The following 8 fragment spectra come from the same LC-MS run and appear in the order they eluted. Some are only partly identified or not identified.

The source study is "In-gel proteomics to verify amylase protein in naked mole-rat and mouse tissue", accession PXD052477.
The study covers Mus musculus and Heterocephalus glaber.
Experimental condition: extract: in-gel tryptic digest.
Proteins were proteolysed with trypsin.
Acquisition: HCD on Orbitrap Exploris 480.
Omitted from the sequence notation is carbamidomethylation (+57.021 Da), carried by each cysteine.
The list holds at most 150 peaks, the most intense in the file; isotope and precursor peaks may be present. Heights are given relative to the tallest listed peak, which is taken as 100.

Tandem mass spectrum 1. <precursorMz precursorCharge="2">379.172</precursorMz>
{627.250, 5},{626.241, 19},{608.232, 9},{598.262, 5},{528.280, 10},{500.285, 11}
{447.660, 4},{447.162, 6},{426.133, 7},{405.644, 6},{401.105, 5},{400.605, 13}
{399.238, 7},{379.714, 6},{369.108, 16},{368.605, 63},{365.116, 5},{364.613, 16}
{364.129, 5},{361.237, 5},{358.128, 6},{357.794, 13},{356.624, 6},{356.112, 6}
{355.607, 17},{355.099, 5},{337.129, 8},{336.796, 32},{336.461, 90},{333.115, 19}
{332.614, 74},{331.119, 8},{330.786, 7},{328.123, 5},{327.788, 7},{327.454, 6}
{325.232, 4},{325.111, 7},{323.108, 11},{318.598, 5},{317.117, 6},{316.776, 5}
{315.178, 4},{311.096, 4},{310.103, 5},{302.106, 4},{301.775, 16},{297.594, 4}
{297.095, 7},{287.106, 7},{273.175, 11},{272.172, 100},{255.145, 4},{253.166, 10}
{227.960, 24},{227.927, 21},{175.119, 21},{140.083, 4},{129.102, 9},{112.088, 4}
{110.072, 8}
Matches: none found

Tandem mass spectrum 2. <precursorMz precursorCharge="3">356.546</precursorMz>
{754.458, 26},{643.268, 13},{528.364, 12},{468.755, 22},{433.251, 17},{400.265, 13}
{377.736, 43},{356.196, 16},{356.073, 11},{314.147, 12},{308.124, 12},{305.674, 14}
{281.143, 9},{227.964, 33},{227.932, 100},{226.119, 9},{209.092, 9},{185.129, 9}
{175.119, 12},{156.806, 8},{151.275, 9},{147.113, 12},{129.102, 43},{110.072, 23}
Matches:
1. LAEPEKPRK (90%)
Share of listed intensity explained: 36% | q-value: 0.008 | Stretches of unproven order: L1-A2, P4-E5, P7-R8
Peak assignments: 129.10 is y1-H2O+ | 147.11 is y1+ | 185.13 is b2+ | 377.74 is y6++ | 400.27 is y3+ | 433.25 is y7-H2O++ | 528.36 is y4+ | 754.46 is y6+

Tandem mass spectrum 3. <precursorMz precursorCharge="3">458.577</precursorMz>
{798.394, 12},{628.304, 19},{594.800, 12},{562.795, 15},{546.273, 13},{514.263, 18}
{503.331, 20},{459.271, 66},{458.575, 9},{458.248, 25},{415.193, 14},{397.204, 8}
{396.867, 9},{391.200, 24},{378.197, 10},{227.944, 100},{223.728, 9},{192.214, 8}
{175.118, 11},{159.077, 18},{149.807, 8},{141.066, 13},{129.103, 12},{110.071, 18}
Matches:
1. EREVNENSLKR (90%)
Share of listed intensity explained: 19% | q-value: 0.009 | Stretches of unproven order: E1-E3, E6-N7, S8-K10
Peak assignments: 175.12 is y1+ | 415.19 is b3+ | 458.58 is precursor+++ | 503.33 is y4+ | 514.26 is b4+ | 628.30 is b5+

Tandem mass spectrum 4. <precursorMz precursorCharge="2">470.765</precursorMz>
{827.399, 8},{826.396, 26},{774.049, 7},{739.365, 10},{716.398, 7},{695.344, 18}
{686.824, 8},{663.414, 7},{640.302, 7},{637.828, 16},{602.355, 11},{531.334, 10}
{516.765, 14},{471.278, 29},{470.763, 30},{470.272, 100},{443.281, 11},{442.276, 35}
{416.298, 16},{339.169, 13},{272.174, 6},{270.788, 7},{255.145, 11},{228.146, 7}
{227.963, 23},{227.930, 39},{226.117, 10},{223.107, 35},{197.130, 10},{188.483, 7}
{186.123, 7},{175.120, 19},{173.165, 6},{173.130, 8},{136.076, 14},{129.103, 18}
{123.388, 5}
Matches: no peptide assigned

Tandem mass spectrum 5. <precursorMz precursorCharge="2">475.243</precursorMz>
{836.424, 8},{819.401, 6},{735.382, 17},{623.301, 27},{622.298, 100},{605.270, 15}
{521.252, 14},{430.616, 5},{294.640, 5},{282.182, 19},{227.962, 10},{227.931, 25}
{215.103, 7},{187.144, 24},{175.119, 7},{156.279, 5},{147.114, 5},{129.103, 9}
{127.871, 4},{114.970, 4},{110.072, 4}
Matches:
1. DVIVCSTR (65%)
Peak assignments: 175.12 is y1+ | 215.10 is b2+ | 605.27 is y5-NH3+ | 622.30 is y5+ | 623.30 is y5+ isotope | 735.38 is y6+

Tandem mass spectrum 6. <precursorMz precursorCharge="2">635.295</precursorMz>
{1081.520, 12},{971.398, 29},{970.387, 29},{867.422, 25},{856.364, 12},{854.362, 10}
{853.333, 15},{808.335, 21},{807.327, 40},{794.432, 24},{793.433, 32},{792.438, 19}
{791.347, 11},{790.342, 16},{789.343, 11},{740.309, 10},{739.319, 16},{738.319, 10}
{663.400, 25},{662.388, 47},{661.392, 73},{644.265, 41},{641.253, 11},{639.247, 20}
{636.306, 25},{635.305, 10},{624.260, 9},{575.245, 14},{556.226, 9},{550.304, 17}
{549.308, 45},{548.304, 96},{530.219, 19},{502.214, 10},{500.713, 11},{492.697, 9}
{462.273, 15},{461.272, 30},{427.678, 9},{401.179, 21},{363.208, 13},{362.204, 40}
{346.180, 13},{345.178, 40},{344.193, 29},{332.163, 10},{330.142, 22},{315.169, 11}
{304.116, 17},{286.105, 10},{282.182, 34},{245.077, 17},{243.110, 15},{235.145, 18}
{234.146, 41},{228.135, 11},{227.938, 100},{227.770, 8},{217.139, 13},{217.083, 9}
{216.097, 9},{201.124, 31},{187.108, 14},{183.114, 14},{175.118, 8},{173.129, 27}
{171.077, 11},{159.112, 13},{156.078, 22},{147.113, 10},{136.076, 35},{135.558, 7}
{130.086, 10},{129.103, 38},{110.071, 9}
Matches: none found
Seems to contain ions of: M(+15.99)SM(+15.99)KEVDEQMLSVQSK [z=3] - 147.11 is y1+ | 234.15 is y2+ | 362.20 is y3+ | 461.27 is y4+ | 548.30 is y5+ | 639.25 is b5+ | 661.39 is y6+ | 738.32 is b6+

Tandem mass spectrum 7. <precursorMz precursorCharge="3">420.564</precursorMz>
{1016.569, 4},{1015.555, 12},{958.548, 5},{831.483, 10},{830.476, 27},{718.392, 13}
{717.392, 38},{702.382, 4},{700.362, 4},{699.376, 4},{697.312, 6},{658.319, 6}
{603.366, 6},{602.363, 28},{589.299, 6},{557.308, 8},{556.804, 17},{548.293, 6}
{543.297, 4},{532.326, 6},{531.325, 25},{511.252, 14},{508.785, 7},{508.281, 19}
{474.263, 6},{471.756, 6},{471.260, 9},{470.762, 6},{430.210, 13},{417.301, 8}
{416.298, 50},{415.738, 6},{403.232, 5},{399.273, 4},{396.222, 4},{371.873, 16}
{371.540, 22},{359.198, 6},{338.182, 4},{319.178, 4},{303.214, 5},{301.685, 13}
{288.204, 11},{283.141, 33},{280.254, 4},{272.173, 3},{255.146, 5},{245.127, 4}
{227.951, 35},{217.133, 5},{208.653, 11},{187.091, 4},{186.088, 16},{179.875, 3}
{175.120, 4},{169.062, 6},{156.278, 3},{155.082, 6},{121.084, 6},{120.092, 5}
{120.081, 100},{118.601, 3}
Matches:
1. VEGGSLDRSALR (50%)
Peak assignments: 175.12 is y1+ | 288.20 is y2+ | 301.69 is y5++ | 359.20 is y6++ | 415.74 is y7++ | 602.36 is y5+ | 603.37 is y5+ isotope | 699.38 is y6-H2O+ | 700.36 is y6-NH3+ | 717.39 is y6+ | 718.39 is y6+ isotope | 830.48 is y7+ | 831.48 is y7+ isotope

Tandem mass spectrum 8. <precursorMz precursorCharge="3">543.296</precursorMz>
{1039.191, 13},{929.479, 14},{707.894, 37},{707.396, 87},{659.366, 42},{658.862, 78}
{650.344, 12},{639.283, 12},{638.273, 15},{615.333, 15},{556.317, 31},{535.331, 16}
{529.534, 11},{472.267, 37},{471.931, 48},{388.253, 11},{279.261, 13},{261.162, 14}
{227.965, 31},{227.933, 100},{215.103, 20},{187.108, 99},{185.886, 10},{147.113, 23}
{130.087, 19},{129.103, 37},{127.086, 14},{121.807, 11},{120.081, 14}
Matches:
1. DVPPADQEKLFIQK (90%)
Share of listed intensity explained: 67% | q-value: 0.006 | Protein's organism: Mus musculus | Stretches of unproven order: D1-V2, P4-L10, I12-Q13
Peak assignments: 120.08 is immonium F | 129.10 is y1-H2O+ | 130.09 is y1-NH3+ | 147.11 is y1+ | 187.11 is a2+ | 215.10 is b2+ | 261.16 is int(LF) | 388.25 is y3+ | 471.93 is y12+++ | 472.27 is y12+++ isotope | 535.33 is y4+ | 650.34 is y11-NH3++ | 658.86 is y11++ | 659.37 is y11++ isotope | 707.40 is y12++ | 707.89 is y12++ isotope